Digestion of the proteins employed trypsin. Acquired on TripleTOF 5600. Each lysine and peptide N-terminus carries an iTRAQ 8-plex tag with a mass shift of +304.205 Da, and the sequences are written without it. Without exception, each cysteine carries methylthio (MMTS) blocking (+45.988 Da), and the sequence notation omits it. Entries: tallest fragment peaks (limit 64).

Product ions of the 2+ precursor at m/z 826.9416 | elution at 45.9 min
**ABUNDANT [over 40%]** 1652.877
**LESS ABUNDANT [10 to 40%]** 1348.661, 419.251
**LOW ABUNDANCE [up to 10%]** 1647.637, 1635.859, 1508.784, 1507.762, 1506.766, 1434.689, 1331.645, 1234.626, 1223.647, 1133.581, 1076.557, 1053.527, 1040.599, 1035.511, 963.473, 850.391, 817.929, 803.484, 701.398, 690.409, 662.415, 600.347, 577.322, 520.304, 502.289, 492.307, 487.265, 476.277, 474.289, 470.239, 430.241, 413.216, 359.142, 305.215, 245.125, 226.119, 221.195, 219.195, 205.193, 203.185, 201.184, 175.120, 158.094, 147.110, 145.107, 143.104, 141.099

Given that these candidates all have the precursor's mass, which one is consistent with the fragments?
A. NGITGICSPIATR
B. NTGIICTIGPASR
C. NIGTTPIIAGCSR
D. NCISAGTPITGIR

Choice B, NTGIICTIGPASR.

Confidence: near certain
Matched peaks: 175.120 y1; 430.241 y4; 487.265 y5; 600.347 y6; 701.398 y7; 850.391 y8; 963.473 y9; 1076.557 y10; 1133.581 y11; 1234.626 y12; 419.251 b1; 520.304 b2; 577.322 b3; 690.409 b4; 803.484 b5; 1053.527 b7; 1223.647 b9; 158.094 y1-NH3; 245.125 y2-NH3; 413.216 y4-NH3; 470.239 y5-NH3; 502.289 b2-H2O; 1035.511 b7-H2O; 492.307 a2; 662.415 a4; 817.929 precursor-H2O^2; 1652.877 precursor; 226.119 int GPA; 305.215 intact tag